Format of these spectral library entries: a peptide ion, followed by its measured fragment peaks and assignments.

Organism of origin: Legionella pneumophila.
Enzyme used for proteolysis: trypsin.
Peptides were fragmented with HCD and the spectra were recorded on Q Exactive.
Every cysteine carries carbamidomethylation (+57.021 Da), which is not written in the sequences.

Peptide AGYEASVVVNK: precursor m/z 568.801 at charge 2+
102.056 3 E immonium
106.000 3
110.072 26
120.081 4
122.146 3
127.619 3
129.102 14 y1-H2O
130.267 3
136.076 100 Y immonium
144.380 4
144.680 4
147.113 4 y1
157.097 4
159.611 4
165.677 3
193.097 16
213.755 53
235.083 4
244.130 4 y2-NH3
247.531 3
253.094 5
261.156 26 y2
265.118 8 internal-YE-CO
280.128 3
292.129 7 b3
293.113 5 internal-YE
302.360 35
302.370 12
310.704 3
357.213 5 internal-ASVV
360.224 14 y3
366.891 3
401.514 3
414.909 3
440.346 3
459.293 6 y4
465.211 4
472.090 3
515.899 3
517.231 3
522.324 3
558.360 4 y5
599.205 3
645.393 15 y6
682.426 3
716.430 25 y7
739.194 4
827.464 5 y8-H2O
845.473 19 y8
885.513 7
1000.542 12
Confidence: near certain